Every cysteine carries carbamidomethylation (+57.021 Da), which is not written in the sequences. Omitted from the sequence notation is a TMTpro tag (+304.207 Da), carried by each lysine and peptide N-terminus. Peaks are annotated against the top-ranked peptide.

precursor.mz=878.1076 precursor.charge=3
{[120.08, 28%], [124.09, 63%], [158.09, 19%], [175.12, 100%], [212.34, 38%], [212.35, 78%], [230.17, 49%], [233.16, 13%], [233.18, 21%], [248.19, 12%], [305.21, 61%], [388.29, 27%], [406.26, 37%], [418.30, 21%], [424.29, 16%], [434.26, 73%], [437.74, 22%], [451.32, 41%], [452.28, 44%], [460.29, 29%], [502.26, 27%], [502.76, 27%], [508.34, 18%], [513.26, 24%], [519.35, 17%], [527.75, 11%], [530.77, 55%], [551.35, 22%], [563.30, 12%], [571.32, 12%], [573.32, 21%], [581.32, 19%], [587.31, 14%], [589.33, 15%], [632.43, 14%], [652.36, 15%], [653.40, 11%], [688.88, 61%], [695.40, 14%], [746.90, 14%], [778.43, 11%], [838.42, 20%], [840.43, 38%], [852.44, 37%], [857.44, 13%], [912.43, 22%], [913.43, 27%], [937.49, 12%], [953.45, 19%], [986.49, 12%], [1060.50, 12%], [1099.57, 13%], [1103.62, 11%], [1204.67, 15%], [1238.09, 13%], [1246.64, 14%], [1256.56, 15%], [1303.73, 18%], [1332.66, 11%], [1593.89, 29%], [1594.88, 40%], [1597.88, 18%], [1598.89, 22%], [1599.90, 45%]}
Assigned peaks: y(1) = 175.12; y(4) = 460.29; y(5) = 589.33; y(7)^2 = 437.74; y(8)^2 = 502.26; y(11)^2 = 688.88; y(14)^2 = 840.43; b(1) = 434.26; b(2) = 581.32; b(3) = 652.36; b(5) = 838.42; b(6) = 953.45; b(9) = 1256.56; y(1)-NH3 = 158.09; y(5)-H2O = 571.32; y(7)-NH3 = 857.44; y(8)-NH3 = 986.49; y(9)-NH3 = 1099.57; y(10)-NH3 = 1246.64; a(1) = 406.26; immonium F = 120.08; cleaved tag = 305.21; y(8)^2 isotope = 502.76
Candidate sequences: {"EFAGEDTSDLFLEERETALR": 0.99}
Modified residues: only the fixed ones
Theoretical neutral mass: 2631.2989 Da
Share of listed intensity explained: 40%

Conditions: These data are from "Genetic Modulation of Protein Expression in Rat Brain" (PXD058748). Biological source: Rattus norvegicus. The sample: material: whole brain. Digestion was done with trypsin. Instrument used: Orbitrap Fusion. Fragmentation used: HCD.